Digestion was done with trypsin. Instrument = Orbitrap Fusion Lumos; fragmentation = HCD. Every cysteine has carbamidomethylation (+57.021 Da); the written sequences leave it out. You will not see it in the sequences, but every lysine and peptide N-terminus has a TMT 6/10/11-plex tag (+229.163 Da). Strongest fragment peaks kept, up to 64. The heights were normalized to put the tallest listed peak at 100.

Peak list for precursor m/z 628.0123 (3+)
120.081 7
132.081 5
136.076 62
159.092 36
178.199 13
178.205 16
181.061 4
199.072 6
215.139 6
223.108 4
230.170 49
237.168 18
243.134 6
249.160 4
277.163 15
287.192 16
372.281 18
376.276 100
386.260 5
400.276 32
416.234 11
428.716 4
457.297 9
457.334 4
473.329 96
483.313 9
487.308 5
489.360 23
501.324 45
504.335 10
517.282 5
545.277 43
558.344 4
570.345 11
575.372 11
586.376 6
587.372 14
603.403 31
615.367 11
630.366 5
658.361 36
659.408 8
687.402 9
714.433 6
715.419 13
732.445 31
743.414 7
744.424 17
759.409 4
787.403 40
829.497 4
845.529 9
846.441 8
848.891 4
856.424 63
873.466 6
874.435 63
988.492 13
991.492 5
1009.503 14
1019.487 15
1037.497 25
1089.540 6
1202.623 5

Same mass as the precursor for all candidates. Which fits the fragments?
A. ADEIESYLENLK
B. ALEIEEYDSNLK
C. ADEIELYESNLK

ADEIESYLENLK, listed as A. Count the b and y ions that match: 11 for A, 3 for B and 7 for C.

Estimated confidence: 99%
Fragment assignments: 136.076: Y immonium, 215.139: internal-EI-CO, 230.170: intact tag, 243.134: internal-EI, 376.276: y1, 416.234: b2, 489.360: y2, 517.282: a3, 545.277: b3, 586.376: y3-NH3, 603.403: y3, 630.366: a4, 658.361: b4, 714.433: y4-H2O, 715.419: y4-NH3, 732.445: y4, 759.409: a5, 787.403: b5, 845.529: y5, 846.441: a6, 856.424: b6-H2O, 874.435: b6, 1009.503: a7, 1019.487: b7-H2O, 1037.497: b7